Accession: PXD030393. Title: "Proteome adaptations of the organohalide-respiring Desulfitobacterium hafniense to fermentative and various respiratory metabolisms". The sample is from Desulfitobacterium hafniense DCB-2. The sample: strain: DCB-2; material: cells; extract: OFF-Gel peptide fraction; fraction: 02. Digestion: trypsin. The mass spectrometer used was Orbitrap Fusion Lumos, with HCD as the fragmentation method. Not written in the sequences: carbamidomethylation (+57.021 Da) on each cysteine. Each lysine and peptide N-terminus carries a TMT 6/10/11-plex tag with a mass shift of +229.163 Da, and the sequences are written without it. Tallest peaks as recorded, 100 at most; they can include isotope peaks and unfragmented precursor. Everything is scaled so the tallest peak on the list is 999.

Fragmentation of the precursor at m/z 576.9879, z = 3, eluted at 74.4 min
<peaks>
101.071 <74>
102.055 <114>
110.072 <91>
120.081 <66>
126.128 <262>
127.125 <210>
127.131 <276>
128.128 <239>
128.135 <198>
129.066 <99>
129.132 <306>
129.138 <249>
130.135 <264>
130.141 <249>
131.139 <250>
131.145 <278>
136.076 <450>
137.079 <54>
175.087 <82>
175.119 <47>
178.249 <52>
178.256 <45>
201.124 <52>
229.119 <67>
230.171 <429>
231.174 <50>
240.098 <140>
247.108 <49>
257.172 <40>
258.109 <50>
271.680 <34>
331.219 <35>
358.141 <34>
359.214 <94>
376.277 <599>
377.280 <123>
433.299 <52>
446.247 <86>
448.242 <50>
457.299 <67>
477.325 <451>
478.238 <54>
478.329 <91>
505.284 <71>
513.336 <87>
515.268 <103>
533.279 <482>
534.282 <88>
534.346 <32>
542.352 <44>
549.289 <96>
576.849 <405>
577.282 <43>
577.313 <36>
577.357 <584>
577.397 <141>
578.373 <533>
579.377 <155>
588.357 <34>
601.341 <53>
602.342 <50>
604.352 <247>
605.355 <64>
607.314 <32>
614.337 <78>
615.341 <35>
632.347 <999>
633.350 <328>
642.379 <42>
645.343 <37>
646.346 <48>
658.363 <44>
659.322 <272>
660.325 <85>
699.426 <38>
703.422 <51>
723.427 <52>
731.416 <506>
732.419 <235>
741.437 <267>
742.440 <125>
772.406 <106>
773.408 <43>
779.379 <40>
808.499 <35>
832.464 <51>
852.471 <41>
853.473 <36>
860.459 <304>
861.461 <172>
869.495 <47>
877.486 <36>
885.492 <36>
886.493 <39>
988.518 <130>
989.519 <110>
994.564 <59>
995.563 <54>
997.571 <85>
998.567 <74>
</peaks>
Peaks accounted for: y1 +K 376.28 | y2 +T 477.33 | y4 +YT 741.44 | y5 +Q 869.50 | b1 +E 359.21 | b2 +S 446.25 | b3 +S 533.28 | b4 +V 632.35 | b5 +V 731.42 | b6 +E 860.46 | b7 +Q 988.52 | y4-H2O 723.43 | y5-NH3 852.47 | b3-H2O 515.27 | b4-H2O 614.34 | a1 331.22 | a3 505.28 | a4 604.35 | a5 703.42 | a6 832.46 | internal VE-CO 201.12 | internal VE 229.12 | internal EQ-H2O 240.10 | internal EQ 258.11 | immonium Q 101.07 | immonium E 102.06 | immonium Y 136.08 | intact tag 230.17 | tag reporter 126.13 | tag reporter 127.13 | tag reporter 127.13 | tag reporter 128.13 | tag reporter 128.14 | tag reporter 129.13 | tag reporter 129.14 | tag reporter 130.14 | tag reporter 130.14 | tag reporter 131.14 | tag reporter 131.15 | immonium Y iso1 137.08 | intact tag iso1 231.17 | y1 iso1 377.28 | y2 iso1 478.33 | b3 iso1 534.28 | a4 iso1 605.36 | b4-H2O iso1 615.34 | b4 iso1 633.35 | b5 iso1 732.42 | y4 iso1 742.44 | y5-NH3 iso1 853.47 | b6 iso1 861.46 | b7 iso1 989.52
Proposed sequence: ESSVVEQYTTK
Certainty: 0.99
Modified residues: only the fixed ones | Elemental formula: C70[13C]8H127N15[15N]2O26 | Error: +4.1 ppm | Matched intensity: 70% | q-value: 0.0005 | Organism: Desulfitobacterium hafniense | Observed mass: 1727.942 Da | Order taken from the database: Y8-T9